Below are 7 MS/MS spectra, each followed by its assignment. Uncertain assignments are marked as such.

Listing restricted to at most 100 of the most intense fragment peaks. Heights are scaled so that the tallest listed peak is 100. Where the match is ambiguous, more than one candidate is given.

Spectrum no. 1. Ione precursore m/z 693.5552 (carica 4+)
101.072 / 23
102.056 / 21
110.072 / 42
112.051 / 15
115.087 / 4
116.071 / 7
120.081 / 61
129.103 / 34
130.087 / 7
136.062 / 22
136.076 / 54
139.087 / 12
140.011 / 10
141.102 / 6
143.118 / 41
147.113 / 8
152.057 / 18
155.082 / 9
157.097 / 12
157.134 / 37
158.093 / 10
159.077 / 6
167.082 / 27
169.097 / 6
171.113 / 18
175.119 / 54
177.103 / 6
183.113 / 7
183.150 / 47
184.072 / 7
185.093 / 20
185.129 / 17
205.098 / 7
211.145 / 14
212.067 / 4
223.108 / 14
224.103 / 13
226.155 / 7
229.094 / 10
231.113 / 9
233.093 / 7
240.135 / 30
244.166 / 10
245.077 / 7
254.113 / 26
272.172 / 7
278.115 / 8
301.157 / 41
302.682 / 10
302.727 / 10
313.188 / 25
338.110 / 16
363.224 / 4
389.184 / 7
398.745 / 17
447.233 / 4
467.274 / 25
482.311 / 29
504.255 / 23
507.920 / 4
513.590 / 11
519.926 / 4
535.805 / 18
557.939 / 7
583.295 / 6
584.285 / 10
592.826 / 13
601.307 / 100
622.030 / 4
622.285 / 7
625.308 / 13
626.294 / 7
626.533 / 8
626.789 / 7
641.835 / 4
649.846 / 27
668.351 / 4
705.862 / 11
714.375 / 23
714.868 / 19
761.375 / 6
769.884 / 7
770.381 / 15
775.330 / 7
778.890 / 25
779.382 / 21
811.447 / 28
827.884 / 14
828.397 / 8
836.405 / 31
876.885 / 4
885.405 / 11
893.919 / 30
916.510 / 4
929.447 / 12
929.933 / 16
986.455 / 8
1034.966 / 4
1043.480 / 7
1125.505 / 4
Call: GLS[+79.9663]PSYNNADDEENNHHASRPPLR picked at isotope +1 (confidence 0.98)
Calculated monoisotopic mass: 2769.1892 Da
Annotated peaks:
m/z 175.119: y(1)
m/z 136.076: immonium Y
m/z 110.072: immonium H
m/z 143.118: a(2)
m/z 836.405: y(14)^2
m/z 893.919: y(15)^2
m/z 240.135: b(3)-H3PO4
m/z 482.311: y(4)
m/z 649.846: y(11)^2
m/z 467.274: y(8)^2
m/z 778.890: y(13)^2
m/z 714.375: y(12)^2
m/z 102.056: immonium E
m/z 779.382: y(13)^2 iso1
m/z 714.868: y(12)^2 iso1
m/z 535.805: y(9)^2
m/z 171.113: b(2)
m/z 398.745: y(7)^2
m/z 338.110: b(3)
m/z 770.381: y(13)-NH3^2
m/z 827.884: y(14)-NH3^2
m/z 592.826: y(10)^2
m/z 705.862: y(12)-NH3^2
m/z 885.405: y(15)-NH3^2
m/z 158.093: y(1)-NH3
m/z 986.455: y(17)^2
m/z 828.397: y(14)-NH3^2 iso1
m/z 1043.480: y(18)^2
m/z 769.884: y(13)-H2O^2
m/z 557.939: y(14)^3
m/z 916.510: y(8)-NH3
m/z 363.224: y(6)^2
m/z 1034.966: y(18)-NH3^2

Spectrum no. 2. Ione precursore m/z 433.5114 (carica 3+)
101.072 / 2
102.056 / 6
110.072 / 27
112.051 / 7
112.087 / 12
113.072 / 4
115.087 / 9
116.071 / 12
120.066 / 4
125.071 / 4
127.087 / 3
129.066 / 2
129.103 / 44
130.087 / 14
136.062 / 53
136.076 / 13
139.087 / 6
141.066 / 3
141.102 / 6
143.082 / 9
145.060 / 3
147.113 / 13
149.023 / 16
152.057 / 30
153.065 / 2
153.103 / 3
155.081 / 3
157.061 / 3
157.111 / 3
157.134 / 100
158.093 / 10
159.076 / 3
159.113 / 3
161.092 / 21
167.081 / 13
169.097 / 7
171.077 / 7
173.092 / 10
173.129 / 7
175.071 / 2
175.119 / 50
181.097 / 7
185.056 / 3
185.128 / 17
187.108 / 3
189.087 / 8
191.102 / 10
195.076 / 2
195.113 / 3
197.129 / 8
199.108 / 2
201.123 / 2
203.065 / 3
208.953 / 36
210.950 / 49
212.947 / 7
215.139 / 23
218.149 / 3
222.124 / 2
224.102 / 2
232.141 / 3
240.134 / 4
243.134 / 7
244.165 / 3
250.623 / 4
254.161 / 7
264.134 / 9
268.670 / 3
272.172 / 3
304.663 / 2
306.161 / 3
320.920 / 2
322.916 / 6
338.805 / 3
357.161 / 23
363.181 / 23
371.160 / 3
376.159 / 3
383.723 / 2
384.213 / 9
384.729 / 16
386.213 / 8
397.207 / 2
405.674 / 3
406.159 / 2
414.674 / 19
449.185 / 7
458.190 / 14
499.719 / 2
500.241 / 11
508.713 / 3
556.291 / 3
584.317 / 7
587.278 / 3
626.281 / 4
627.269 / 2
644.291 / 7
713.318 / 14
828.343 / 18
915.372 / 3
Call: AITSDS[+79.9663]GSHGMR (confidence 0.99)
Calculated monoisotopic mass: 1297.5122 Da
Annotated peaks:
m/z 157.134: a(2)
m/z 175.119: y(1)
m/z 110.072: immonium H
m/z 357.161: y(7)-H3PO4^2
m/z 363.181: y(3)
m/z 414.674: y(8)-H3PO4^2
m/z 828.343: y(8)-H3PO4
m/z 185.128: b(2)
m/z 458.190: y(9)-H3PO4^2
m/z 713.318: y(7)-H3PO4
m/z 112.087: immonium R-NH3
m/z 500.241: y(4)
m/z 158.093: y(1)-NH3
m/z 644.291: y(6)
m/z 250.623: y(4)^2
m/z 626.281: y(6)-H2O
m/z 915.372: y(9)-H3PO4
m/z 587.278: y(5)
m/z 306.161: y(2)
m/z 157.111: y(1)-H2O
m/z 508.713: y(10)-H3PO4^2
m/z 627.269: y(6)-NH3

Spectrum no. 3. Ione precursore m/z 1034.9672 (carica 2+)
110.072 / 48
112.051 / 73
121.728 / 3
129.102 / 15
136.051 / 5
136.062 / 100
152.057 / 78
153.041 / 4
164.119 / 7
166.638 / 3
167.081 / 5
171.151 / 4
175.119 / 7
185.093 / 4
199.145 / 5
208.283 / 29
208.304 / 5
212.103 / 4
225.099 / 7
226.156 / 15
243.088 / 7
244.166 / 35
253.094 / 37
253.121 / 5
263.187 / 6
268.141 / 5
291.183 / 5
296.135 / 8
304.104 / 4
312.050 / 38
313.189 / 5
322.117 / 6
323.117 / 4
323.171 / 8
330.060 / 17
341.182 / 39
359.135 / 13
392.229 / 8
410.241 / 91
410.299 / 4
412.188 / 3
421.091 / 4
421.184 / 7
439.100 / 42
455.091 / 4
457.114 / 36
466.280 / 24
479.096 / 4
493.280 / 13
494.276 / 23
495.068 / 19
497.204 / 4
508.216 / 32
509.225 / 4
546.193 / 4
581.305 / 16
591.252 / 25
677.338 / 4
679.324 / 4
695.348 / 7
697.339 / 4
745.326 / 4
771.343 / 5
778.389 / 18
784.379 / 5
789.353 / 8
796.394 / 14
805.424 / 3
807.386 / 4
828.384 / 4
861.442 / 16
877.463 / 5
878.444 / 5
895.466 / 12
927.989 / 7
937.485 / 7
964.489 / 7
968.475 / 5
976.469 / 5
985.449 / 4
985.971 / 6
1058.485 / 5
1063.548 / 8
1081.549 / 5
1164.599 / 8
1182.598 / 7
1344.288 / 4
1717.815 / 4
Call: VVTGHSNTVSVTPTT[+79.9663]PS[+79.9663]PK (confidence 0.85) or VVTGHSNTVSVT[+79.9663]PTTPS[+79.9663]PK (confidence 0.10)
Calculated monoisotopic mass: 2067.9279 Da
Annotated peaks (top candidate):
m/z 410.241: y(4)-H3PO4
m/z 110.072: immonium H
m/z 244.166: y(2)
m/z 508.216: y(4)
m/z 591.252: y(5)-H3PO4
m/z 466.280: a(5)
m/z 494.276: b(5)
m/z 778.389: b(8)-H2O
m/z 581.305: b(6)
m/z 226.156: y(2)-H2O
m/z 129.102: y(1)-H2O
m/z 796.394: b(8)
m/z 895.466: b(9)
m/z 789.353: y(7)-H3PO4
m/z 1063.548: b(11)-H2O
m/z 296.135: int TGH
m/z 1164.599: b(12)-H2O
m/z 695.348: b(7)
m/z 964.489: b(10)-H2O
m/z 1182.598: b(12)
m/z 985.971: prec-H3PO4^2
m/z 199.145: b(2)
m/z 1081.549: b(11)
m/z 877.463: b(9)-H2O
m/z 313.189: y(3)-H3PO4
m/z 878.444: b(9)-NH3
m/z 677.338: b(7)-H2O
m/z 985.449: y(18)^2
m/z 509.225: y(4) iso1
m/z 171.151: a(2)

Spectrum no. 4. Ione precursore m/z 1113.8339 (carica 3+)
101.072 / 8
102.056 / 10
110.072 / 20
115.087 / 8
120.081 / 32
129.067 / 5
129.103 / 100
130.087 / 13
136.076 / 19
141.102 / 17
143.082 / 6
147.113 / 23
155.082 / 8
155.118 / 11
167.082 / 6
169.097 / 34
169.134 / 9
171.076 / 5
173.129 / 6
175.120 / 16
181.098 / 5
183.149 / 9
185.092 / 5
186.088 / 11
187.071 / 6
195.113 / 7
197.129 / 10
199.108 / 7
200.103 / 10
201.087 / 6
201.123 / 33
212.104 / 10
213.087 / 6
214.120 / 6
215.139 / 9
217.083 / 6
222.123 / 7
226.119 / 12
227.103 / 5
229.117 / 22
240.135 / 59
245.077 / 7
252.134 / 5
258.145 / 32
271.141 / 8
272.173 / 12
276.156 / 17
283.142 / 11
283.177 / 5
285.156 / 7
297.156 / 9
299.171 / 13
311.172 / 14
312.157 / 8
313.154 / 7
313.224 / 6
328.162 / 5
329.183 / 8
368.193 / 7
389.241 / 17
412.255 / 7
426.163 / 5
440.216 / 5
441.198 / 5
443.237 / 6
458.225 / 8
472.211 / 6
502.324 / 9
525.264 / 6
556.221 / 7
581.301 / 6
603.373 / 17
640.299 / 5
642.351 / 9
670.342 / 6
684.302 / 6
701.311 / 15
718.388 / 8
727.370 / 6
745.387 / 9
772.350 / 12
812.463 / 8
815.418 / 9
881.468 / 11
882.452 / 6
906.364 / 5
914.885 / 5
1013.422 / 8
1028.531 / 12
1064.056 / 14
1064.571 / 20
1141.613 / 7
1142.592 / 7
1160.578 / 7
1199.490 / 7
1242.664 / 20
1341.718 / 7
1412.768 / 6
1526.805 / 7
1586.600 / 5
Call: KEAEGGEAGS[+79.9663]DADEEEKNAVTLFYDTLIEK picked at isotope +1 (confidence 0.99)
Calculated monoisotopic mass: 3337.4763 Da
Annotated peaks:
m/z 129.103: y(1)-H2O
m/z 240.135: b(2)-H2O
m/z 120.081: immonium F
m/z 258.145: b(2)
m/z 147.113: y(1)
m/z 1242.664: y(10)
m/z 136.076: immonium Y
m/z 603.373: y(5)
m/z 276.156: y(2)
m/z 389.241: y(3)
m/z 701.311: b(7)
m/z 311.172: b(3)-H2O
m/z 130.087: y(1)-NH3
m/z 772.350: b(8)
m/z 1028.531: y(8)
m/z 881.468: y(7)
m/z 102.056: immonium E
m/z 502.324: y(4)
m/z 329.183: b(3)
m/z 458.225: b(4)
m/z 1013.422: b(11)-H3PO4
m/z 312.157: b(3)-NH3
m/z 1341.718: y(11)
m/z 1141.613: y(9)
m/z 285.156: int NAV
m/z 1199.490: b(13)-H3PO4
m/z 1526.805: y(13)
m/z 1412.768: y(12)
m/z 525.264: int TLFY
m/z 914.885: b(18)-H3PO4^2
m/z 1586.600: b(16)-H3PO4
m/z 440.216: b(4)-H2O
m/z 441.198: b(4)-NH3
m/z 426.163: int FYD

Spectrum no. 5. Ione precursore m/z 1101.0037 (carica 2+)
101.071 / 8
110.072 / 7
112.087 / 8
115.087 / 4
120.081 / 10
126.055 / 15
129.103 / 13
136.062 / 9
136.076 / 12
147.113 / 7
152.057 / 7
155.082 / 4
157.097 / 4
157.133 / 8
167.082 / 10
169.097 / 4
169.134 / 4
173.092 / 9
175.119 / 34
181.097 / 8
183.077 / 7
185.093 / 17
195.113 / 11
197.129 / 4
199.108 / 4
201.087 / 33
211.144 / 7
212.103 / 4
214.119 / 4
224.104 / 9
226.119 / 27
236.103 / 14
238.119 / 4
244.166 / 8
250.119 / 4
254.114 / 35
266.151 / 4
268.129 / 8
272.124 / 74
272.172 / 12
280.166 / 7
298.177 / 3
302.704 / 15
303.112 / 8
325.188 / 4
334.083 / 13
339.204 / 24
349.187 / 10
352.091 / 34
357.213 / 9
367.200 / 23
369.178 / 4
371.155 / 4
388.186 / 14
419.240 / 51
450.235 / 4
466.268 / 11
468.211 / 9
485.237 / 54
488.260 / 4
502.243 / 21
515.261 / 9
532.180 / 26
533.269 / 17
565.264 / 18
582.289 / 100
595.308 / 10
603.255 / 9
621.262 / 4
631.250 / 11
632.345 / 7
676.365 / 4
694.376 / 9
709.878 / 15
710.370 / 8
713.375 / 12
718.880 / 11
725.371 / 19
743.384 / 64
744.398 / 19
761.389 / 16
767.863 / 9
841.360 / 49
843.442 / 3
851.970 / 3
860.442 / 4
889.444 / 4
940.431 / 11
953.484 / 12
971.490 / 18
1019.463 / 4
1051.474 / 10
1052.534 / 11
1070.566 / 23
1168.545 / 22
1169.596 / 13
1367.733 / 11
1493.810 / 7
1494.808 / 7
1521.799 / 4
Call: EAAIPSS[+79.9663]PTVVEVPASS[+79.9663]PFR (confidence 0.65) or EAAIPS[+79.9663]SPTVVEVPASS[+79.9663]PFR (confidence 0.25)
Annotated peaks (top candidate):
m/z 272.124: b(3)
m/z 743.384: y(7)-H3PO4
m/z 419.240: y(3)
m/z 841.360: y(7)
m/z 254.114: b(3)-H2O
m/z 175.119: y(1)
m/z 352.091: int PSS[+79.9663]
m/z 201.087: b(2)
m/z 1070.566: y(10)-H3PO4
m/z 367.200: b(4)-H2O
m/z 1168.545: y(10)
m/z 744.398: y(7)-H3PO4 iso1
m/z 971.490: y(9)-H3PO4
m/z 334.083: int PSS[+79.9663]-H2O
m/z 940.431: y(8)
m/z 1367.733: y(13)-H3PO4
m/z 120.081: immonium F
m/z 173.092: a(2)
m/z 767.863: y(14)-H3PO4^2
m/z 112.087: immonium R-NH3
m/z 183.077: b(2)-H2O
m/z 280.166: int IPS-H2O
m/z 488.260: y(4)-H3PO4
m/z 298.177: int IPS

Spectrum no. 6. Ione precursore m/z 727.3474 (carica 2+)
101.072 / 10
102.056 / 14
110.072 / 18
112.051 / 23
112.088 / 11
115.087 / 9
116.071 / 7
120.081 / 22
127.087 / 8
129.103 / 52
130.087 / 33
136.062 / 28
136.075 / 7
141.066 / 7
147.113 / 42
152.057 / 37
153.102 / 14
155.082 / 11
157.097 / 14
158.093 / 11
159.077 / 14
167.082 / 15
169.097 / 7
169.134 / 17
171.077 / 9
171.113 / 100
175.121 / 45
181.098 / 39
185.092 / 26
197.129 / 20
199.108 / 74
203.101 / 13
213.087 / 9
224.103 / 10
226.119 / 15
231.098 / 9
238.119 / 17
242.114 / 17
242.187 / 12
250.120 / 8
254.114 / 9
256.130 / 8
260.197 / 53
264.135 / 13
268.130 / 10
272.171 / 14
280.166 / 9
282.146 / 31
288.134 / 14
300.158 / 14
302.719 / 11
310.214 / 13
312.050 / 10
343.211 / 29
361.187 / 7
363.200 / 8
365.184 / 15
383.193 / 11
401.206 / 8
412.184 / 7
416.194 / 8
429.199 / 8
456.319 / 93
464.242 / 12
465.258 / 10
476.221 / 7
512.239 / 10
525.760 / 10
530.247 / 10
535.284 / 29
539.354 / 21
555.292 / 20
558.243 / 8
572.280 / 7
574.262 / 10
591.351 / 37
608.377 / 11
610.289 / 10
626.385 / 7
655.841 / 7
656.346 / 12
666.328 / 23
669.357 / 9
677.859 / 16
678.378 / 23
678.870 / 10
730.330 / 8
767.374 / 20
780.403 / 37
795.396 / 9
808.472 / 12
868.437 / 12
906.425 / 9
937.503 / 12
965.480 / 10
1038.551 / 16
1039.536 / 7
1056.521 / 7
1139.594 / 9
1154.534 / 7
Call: TPTTEEAST[+79.9663]PVLK (confidence 0.90) or TPTTEEAS[+79.9663]TPVLK (confidence 0.10)
Calculated monoisotopic mass: 1452.6749 Da
Annotated peaks (top candidate):
m/z 171.113: a(2)
m/z 456.319: y(4)
m/z 199.108: b(2)
m/z 260.197: y(2)
m/z 129.103: y(1)-H2O
m/z 147.113: y(1)
m/z 181.098: b(2)-H2O
m/z 130.087: y(1)-NH3
m/z 282.146: b(3)-H2O
m/z 539.354: y(5)-H3PO4
m/z 102.056: immonium E
m/z 300.158: b(3)
m/z 310.214: int PVL
m/z 242.187: y(2)-H2O
m/z 383.193: b(4)-H2O
m/z 530.247: b(5)
m/z 512.239: b(5)-H2O
m/z 795.396: y(7)
m/z 906.425: y(8)-H2O
m/z 429.199: int PTTE
m/z 730.330: b(7)
m/z 401.206: b(4)
m/z 558.243: int PTTEE
m/z 1154.534: y(10)
m/z 626.385: y(6)-H3PO4

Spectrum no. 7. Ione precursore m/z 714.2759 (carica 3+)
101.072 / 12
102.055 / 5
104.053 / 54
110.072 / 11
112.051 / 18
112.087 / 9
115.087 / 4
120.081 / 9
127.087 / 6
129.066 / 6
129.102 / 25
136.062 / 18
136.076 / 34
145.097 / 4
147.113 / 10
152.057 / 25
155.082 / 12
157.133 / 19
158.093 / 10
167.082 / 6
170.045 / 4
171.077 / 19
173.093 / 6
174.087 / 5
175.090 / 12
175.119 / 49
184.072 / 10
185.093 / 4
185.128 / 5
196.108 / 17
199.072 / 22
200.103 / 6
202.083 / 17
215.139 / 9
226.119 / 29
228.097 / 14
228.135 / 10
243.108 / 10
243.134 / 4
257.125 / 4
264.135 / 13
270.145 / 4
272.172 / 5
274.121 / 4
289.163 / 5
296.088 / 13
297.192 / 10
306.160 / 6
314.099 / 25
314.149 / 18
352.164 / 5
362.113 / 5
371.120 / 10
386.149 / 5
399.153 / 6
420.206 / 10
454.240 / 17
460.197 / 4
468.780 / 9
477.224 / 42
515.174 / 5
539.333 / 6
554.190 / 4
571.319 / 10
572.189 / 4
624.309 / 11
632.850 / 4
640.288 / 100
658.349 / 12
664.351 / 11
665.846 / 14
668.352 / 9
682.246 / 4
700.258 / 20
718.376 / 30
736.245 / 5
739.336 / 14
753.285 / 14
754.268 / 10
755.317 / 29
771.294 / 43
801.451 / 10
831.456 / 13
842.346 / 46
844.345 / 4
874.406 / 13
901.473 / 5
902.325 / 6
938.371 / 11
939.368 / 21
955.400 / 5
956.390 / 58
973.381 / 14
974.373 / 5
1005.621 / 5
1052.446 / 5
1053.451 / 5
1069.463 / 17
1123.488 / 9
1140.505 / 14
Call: unidentified

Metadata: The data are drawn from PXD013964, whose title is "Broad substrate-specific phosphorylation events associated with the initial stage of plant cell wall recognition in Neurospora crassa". This sample is of Neurospora crassa origin. Instrument = Q Exactive.